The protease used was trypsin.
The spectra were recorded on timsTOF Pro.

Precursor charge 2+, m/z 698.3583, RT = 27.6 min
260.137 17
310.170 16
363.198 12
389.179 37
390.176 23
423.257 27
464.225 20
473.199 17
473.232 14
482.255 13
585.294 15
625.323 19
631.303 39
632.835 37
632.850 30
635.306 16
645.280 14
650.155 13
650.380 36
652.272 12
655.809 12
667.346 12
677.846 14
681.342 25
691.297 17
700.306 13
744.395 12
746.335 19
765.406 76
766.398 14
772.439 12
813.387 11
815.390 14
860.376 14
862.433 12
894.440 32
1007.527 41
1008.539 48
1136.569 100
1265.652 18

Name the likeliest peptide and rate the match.
- MKELEDNLLYK (99%)

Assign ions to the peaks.
310.170: y2; 423.257: y3; 650.380: y5; 765.406: y6; 894.440: y7; 1007.527: y8; 1136.569: y9; 632.850: y10^2; 260.137: b2; 389.179: b3; 631.303: b5; 746.335: b6; 860.376: b7; 1008.539: y8 M+1

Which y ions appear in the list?
y2, y3, y5, y6, y7, y8, y9 and y10.

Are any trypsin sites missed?
Cleavage did not occur after K2; the total is 1.